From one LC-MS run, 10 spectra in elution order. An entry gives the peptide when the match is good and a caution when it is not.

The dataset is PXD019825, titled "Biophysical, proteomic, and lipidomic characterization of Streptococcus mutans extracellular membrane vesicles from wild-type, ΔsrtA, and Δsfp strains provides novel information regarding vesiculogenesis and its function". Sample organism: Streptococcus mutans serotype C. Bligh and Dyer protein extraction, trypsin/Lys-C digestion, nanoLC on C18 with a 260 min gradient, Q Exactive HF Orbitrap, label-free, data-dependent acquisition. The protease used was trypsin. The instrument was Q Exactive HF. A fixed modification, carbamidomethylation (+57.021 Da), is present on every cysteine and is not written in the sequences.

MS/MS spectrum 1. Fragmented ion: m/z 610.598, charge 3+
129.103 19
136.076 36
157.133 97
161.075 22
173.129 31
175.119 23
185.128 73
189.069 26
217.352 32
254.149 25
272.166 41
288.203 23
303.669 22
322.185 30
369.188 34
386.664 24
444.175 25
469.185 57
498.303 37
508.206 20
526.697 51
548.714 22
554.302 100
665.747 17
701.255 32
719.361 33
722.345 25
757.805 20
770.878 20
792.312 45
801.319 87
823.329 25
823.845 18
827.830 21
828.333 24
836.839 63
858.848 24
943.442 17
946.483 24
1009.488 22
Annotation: [(175.119, "y1"), (554.302, "y5"), (943.442, "y8"), (548.714, "y9^2"), (823.329, "y14^2"), (858.848, "y15^2"), (185.128, "b2"), (272.166, "b3"), (369.188, "y3-NH3"), (254.149, "b3-H2O"), (157.133, "a2"), (136.076, "imm. Y")]
Top candidate: LASLAYDDQCTPANPR, carrying a calcium ion in place of two protons (+37.947 Da) at an undetermined site [40%]

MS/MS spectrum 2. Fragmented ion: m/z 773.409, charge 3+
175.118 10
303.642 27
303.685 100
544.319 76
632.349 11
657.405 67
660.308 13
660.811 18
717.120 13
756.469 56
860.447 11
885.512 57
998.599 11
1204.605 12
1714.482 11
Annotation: [(175.118, "y1"), (544.319, "y6"), (657.405, "y7"), (756.469, "y8"), (885.512, "y9"), (998.599, "y10"), (860.447, "b7"), (1204.605, "b10"), (660.308, "b11^2"), (660.811, "b11^2 isotope")]
Top candidate: EFLRGEKSQEDIEVLGAGALR isolated at M+1 [90%]

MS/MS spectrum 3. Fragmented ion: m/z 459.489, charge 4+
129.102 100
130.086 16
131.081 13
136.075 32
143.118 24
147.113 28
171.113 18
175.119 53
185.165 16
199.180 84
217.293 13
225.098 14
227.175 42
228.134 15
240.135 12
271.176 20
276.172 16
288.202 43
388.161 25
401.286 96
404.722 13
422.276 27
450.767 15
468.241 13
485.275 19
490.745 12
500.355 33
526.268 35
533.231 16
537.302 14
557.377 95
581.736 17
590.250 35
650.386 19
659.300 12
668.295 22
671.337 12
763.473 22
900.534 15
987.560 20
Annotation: [(175.119, "y1"), (288.202, "y2"), (401.286, "y3"), (500.355, "y4"), (557.377, "y5"), (490.745, "y9^2"), (526.268, "y10^2"), (485.275, "b4"), (671.337, "b6"), (533.231, "b10^2"), (590.250, "b11^2"), (668.295, "b13^2"), (271.176, "y2-NH3"), (240.135, "b2-NH3"), (468.241, "b4-NH3"), (581.736, "b11-NH3^2"), (143.118, "internal GI-CO"), (171.113, "internal GI"), (199.180, "internal LL-CO"), (227.175, "internal LL")]
Top candidate: KQLDEGIAGDNVGVLLR with a calcium ion in place of two protons (+37.947 Da) (unlocalised) [90%]

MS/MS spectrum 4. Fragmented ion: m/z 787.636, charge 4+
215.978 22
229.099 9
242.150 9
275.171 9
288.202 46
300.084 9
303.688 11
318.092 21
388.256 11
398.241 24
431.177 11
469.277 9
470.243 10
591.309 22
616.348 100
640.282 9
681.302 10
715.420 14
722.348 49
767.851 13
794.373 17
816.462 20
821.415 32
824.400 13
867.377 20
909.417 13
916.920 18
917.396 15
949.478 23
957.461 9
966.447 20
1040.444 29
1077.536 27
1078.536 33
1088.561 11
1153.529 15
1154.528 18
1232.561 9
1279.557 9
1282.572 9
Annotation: [(275.171, "y2"), (388.256, "y3"), (616.348, "y5"), (715.420, "y6"), (816.462, "y7"), (1088.561, "y10"), (318.092, "b3"), (431.177, "b4"), (867.377, "b16^2"), (916.920, "b17^2"), (966.447, "b18^2"), (300.084, "b3-H2O"), (242.150, "internal IAG"), (470.243, "internal PMLQ")]
Top candidate: DSDIKSYN[+0.9840]DIAGHSTQVVQGNTTVPMLQK [45%] or DSDIKSYNDIAGHSTQ[+0.9840]VVQGNTTVPMLQK [40%]
These differ only in where the modification sits.

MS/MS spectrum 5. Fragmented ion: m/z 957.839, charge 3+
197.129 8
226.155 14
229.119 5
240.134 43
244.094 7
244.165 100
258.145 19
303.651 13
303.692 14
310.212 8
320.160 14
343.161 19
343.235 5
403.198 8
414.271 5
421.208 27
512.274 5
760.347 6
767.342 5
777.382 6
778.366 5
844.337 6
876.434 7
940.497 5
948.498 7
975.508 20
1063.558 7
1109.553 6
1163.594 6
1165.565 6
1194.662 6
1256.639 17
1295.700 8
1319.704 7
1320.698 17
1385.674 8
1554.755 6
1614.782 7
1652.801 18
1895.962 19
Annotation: [(244.165, "y2"), (343.235, "y3"), (414.271, "y4"), (1109.553, "y10"), (1256.639, "y11"), (1895.962, "y17"), (948.498, "y17^2"), (258.145, "b2"), (421.208, "b3"), (777.382, "b6"), (876.434, "b7"), (975.508, "b8"), (1163.594, "b20^2"), (226.155, "y2-H2O"), (240.134, "b2-H2O"), (403.198, "b3-H2O"), (760.347, "b6-NH3"), (197.129, "internal VP"), (229.119, "internal EV"), (244.094, "internal NE"), (343.161, "internal NEV"), (512.274, "internal PALTE")]
Top candidate: EKYLNEVVPALTEKFNYTSVMAVPK isolated at M+1 [90%]

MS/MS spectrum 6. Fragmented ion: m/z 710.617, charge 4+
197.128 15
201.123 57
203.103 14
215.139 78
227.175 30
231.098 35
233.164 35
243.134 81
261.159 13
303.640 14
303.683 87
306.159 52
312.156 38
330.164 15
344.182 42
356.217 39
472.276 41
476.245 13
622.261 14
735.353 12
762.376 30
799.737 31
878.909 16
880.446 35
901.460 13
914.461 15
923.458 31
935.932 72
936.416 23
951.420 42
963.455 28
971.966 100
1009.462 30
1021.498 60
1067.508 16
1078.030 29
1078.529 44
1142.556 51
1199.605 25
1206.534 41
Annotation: [(476.245, "y5"), (901.460, "y9"), (971.966, "y18^2"), (1021.498, "y19^2"), (1078.030, "y20^2"), (1142.556, "y21^2"), (799.737, "y22^3"), (880.446, "y24^3"), (201.123, "b2"), (330.164, "b3"), (963.455, "y18-NH3^2"), (312.156, "b3-H2O"), (344.182, "internal TEL"), (356.217, "internal ELL"), (1078.529, "y20^2 isotope")]
Top candidate: VTELLELVGLTDRAENYPSQLSGGQK with a sodium ion in place of a proton (+21.982 Da); the site is not settled [40%]

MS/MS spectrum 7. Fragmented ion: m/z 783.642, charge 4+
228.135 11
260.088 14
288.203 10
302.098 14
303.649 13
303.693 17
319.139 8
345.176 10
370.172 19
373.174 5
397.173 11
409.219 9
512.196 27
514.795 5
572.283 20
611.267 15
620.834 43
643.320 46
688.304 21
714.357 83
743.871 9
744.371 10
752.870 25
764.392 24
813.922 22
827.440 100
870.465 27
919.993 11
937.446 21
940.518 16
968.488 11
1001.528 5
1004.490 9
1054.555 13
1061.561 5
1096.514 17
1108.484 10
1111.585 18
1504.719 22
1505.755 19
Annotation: [(409.219, "y3"), (572.283, "y4"), (643.320, "y5"), (714.357, "y6"), (827.440, "y7"), (940.518, "y8"), (1054.555, "y9"), (1111.585, "y10"), (260.088, "b3"), (373.174, "b4"), (1504.719, "b14"), (752.870, "b14^2"), (937.446, "b18^2"), (1096.514, "b21^2"), (743.871, "b14-H2O^2"), (744.371, "b14-NH3^2"), (345.176, "a4"), (228.135, "internal NI"), (319.139, "internal GNF"), (370.172, "internal PTGN")]
Top candidate: SGDIKN[+0.9840]GDRVNFTVPTGNFGNILAAYYAR [65%] or SGDIKNGDRVN[+0.9840]FTVPTGNFGNILAAYYAR [15%]
These differ only in where the modification sits.

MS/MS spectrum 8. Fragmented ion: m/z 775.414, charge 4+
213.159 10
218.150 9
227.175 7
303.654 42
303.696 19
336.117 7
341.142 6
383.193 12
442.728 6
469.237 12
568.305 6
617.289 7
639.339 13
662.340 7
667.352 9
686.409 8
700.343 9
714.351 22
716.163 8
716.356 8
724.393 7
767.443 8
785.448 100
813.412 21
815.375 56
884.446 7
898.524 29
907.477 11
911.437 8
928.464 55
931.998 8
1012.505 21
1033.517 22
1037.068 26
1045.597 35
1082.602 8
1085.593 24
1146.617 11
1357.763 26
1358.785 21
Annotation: [(218.150, "y2"), (785.448, "y7"), (898.524, "y8"), (1045.597, "y9"), (931.998, "y17^2"), (1037.068, "y19^2"), (1085.593, "y20^2"), (700.343, "b6"), (815.375, "b7"), (928.464, "b8"), (767.443, "y7-H2O"), (911.437, "b8-NH3"), (336.117, "internal GDY"), (341.142, "internal PQD"), (383.193, "internal PLGD"), (469.237, "internal PQDK"), (568.305, "internal PQDKV"), (617.289, "internal PLGDYA"), (639.339, "internal PQDKVA")]
Top candidate: AKEEEIDLPPLGDYAVAQLFLPQDKVAK isolated at M+1 [90%]

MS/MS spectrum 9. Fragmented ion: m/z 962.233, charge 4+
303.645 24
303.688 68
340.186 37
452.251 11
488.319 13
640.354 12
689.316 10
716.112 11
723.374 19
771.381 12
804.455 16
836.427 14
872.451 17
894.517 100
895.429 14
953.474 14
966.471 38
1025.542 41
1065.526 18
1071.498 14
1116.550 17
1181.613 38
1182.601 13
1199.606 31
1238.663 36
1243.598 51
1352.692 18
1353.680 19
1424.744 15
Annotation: [(488.319, "y4"), (894.517, "y8"), (1025.542, "y9"), (1238.663, "y12"), (1353.680, "y13"), (1424.744, "y14"), (872.451, "y17^2"), (640.354, "b7"), (1199.606, "b13"), (452.251, "b5-H2O"), (1181.613, "b13-H2O"), (1182.601, "b13-NH3"), (340.186, "internal PLE")]
Top candidate: ELGVALGGSVTTNPLEMAQAYATFAN[+0.9840]GGVMPTAHLISR [35%] or ELGVALGGSVTTNPLEMAQ[+0.9840]AYATFANGGVMPTAHLISR [5%]
These differ only in where the modification sits.

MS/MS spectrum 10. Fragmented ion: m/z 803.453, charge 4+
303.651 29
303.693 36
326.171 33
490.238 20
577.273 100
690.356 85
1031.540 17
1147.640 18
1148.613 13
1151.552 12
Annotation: [(490.238, "y3"), (577.273, "y4"), (690.356, "y5"), (1031.540, "y8"), (1147.640, "b20^2"), (326.171, "internal PLD")]
Top candidate: SKPLVNQLLQLNYKVETPLDLLLSWER isolated at M+1 [55%]